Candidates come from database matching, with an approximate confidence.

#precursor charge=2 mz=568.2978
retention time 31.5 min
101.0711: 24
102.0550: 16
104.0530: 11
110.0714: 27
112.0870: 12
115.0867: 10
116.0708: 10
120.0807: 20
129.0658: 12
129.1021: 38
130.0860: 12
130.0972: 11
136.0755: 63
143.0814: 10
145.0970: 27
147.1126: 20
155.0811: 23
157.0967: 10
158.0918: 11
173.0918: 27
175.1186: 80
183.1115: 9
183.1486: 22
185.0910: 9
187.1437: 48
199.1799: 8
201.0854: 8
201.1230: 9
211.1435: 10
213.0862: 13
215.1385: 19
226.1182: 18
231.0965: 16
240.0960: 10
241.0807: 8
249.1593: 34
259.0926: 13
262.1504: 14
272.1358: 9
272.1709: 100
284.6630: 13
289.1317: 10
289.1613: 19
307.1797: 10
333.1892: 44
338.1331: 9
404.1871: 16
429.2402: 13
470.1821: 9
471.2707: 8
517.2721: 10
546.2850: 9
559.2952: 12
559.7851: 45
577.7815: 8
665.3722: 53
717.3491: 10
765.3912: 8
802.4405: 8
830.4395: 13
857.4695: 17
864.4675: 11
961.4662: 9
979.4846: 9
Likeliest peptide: RDVGTSTLMR
ID confidence: very high, 99%
Elemental formula: C45H82N16O16S
Calculated mass: 1134.5815 Da
Mass error: -0.4 ppm
Intensity explained: 21%
Backbone bonds with an ion: 6 of 9
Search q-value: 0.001
Order not shown by the fragments: G4-T7
Fragment annotation:
101.0711: 24 <unknown>
102.0550: 16 <unknown>
104.0530: 11 <imm M>
110.0714: 27 <unknown>
112.0870: 12 <imm R-NH3>
115.0867: 10 <unknown>
116.0708: 10 <unknown>
120.0807: 20 <unknown>
129.0658: 12 <unknown>
129.1021: 38 <unknown>
130.0860: 12 <unknown>
130.0972: 11 <unknown>
136.0755: 63 <unknown>
143.0814: 10 <unknown>
145.0970: 27 <unknown>
147.1126: 20 <unknown>
155.0811: 23 <unknown>
157.0967: 10 <unknown>
158.0918: 11 <y1-NH3>
173.0918: 27 <unknown>
175.1186: 80 <y1>
183.1115: 9 <unknown>
183.1486: 22 <unknown>
185.0910: 9 <unknown>
187.1437: 48 <unknown>
199.1799: 8 <unknown>
201.0854: 8 <unknown>
201.1230: 9 <unknown>
211.1435: 10 <unknown>
213.0862: 13 <unknown>
215.1385: 19 <unknown>
226.1182: 18 <unknown>
231.0965: 16 <unknown>
240.0960: 10 <unknown>
241.0807: 8 <unknown>
249.1593: 34 <unknown>
259.0926: 13 <unknown>
262.1504: 14 <unknown>
272.1358: 9 <b2>
272.1709: 100 <unknown>
284.6630: 13 <unknown>
289.1317: 10 <y2-NH3>
289.1613: 19 <unknown>
307.1797: 10 <unknown>
333.1892: 44 <unknown>
338.1331: 9 <unknown>
404.1871: 16 <unknown>
429.2402: 13 <unknown>
470.1821: 9 <unknown>
471.2707: 8 <unknown>
517.2721: 10 <unknown>
546.2850: 9 <unknown>
559.2952: 12 <prec-H2O^2+>
559.7851: 45 <prec-NH3^2+>
577.7815: 8 <unknown>
665.3722: 53 <unknown>
717.3491: 10 <b7>
765.3912: 8 <y7>
802.4405: 8 <a8>
830.4395: 13 <b8>
857.4695: 17 <unknown>
864.4675: 11 <y8>
961.4662: 9 <b9>
979.4846: 9 <y9>

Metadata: The material is from Drosophila melanogaster. Protein digestion was performed with trypsin. Precursors were fragmented using HCD; instrument: Q Exactive.